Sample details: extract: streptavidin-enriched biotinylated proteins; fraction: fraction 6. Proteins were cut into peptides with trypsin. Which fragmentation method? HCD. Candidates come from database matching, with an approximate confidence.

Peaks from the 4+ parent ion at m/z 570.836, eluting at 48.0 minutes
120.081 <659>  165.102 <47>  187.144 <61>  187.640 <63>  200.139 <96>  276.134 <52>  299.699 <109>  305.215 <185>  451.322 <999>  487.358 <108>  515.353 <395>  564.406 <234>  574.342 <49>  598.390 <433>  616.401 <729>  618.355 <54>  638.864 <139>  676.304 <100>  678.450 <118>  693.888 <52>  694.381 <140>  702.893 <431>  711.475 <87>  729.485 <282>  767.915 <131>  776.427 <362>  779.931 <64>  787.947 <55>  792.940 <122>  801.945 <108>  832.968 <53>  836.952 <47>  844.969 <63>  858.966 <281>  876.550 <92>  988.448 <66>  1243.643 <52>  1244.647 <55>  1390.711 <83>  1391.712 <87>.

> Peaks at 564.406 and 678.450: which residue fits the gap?
The two peaks differ by 114.044; this matches asparagine (N), residue mass 114.043.

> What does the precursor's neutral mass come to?
By the relation M = (m/z − 1.00728) × 4, M is 2279.315 Da.

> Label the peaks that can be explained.
451.322 y1 +K(tmtpro)
564.406 y2 +I
678.450 y3 +N
574.342 y7^2
638.864 y8^2 +E
776.427 y10^2 +FQ
832.968 y11^2 +I
515.353 b2 +(tmtpro)-PI
616.401 b3 +T
729.485 b4 +I
876.550 b5 +F
702.893 b9^2
801.945 b11^2 +PT
858.966 b12^2 +N
767.915 y10-NH3^2
598.390 b3-H2O
711.475 b4-H2O
693.888 b9-H2O^2
694.381 b9-NH3^2
792.940 b11-H2O^2
487.358 a2
276.134 internal-FQ
120.081 immonium F
305.215 cleaved tag

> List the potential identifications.
* (tmtpro)-PITIFQERDPTNIK(tmtpro) | 0.99

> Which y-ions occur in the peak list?
y1, y2, y3, y7, y8, y10 and y11.